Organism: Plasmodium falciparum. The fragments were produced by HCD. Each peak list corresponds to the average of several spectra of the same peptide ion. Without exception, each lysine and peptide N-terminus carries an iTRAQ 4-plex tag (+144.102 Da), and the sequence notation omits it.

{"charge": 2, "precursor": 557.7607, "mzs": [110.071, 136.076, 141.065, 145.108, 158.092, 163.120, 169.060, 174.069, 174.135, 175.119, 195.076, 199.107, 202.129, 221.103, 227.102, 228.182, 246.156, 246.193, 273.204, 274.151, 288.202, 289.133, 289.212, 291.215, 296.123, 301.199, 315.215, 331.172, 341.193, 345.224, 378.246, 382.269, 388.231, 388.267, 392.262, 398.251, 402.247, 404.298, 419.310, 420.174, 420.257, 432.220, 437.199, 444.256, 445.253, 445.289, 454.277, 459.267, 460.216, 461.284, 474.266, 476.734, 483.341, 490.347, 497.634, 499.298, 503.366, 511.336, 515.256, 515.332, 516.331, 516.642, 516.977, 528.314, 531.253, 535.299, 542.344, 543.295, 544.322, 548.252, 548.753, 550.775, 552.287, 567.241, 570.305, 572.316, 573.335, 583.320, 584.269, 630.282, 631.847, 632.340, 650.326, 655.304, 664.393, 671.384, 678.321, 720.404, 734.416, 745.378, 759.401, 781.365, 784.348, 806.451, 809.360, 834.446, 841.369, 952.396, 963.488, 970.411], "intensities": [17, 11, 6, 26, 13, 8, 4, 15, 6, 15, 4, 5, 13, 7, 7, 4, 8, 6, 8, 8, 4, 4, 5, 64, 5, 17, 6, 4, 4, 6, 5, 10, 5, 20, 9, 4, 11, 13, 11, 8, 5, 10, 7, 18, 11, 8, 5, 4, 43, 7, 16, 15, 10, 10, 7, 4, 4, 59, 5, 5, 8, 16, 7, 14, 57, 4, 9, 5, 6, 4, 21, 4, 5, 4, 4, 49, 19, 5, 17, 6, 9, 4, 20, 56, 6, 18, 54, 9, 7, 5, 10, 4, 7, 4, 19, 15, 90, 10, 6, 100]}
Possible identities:
* EGEAFMMR (99%)
Modified residues: only the fixed ones
Formula: C44[13C]3H75N12[15N]O14S2
Calculated monoisotopic mass: 1113.5069 Da
Intensity explained: 36%
Stretches of unproven order: none
Assignments: 145.108 intact tag | 158.092 y1-NH3 | 175.119 y1 | 246.156 a1 | 274.151 b1 | 289.133 y2-NH3 | 331.172 b2 | 420.174 y3-NH3 | 432.220 a3 | 437.199 y3 | 460.216 b3 | 531.253 b4 | 548.753 p-H2O++ | 567.241 y4-NH3 | 584.269 y4 | 650.326 a5 | 655.304 y5 | 678.321 b5 | 781.365 a6 | 784.348 y6 | 809.360 b6 | 841.369 y7